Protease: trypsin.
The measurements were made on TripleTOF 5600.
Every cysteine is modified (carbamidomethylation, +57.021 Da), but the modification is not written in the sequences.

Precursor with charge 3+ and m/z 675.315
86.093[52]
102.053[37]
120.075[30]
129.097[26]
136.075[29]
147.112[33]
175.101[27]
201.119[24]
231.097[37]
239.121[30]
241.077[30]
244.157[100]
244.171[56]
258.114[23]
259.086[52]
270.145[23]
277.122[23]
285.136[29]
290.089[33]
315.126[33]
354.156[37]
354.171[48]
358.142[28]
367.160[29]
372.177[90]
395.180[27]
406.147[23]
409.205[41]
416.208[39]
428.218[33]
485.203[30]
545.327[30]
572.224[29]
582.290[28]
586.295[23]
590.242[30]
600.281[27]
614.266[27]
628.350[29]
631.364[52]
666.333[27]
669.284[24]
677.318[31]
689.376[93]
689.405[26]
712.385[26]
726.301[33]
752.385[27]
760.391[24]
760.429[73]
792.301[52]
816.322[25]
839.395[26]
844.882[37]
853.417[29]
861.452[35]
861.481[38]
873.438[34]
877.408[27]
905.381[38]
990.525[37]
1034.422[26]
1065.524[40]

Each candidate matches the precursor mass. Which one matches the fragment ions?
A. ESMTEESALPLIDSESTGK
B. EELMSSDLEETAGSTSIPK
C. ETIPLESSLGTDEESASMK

Pick B, EELMSSDLEETAGSTSIPK.

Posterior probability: 0.99
Ions assigned: 86.09: imm L/I | 102.05: a1+ | 147.11: y1+ | 231.10: a2+ | 241.08: b2-H2O+ | 259.09: b2+ | 354.17: b3-H2O+ | 372.18: b3+ | 485.20: b4-H2O+ | 545.33: y5+ | 590.24: b5+ | 689.38: y7+ | 760.43: y8+ | 792.30: b7+ | 861.48: y9+ | 905.38: b8+ | 990.53: y10+ | 1034.42: b9+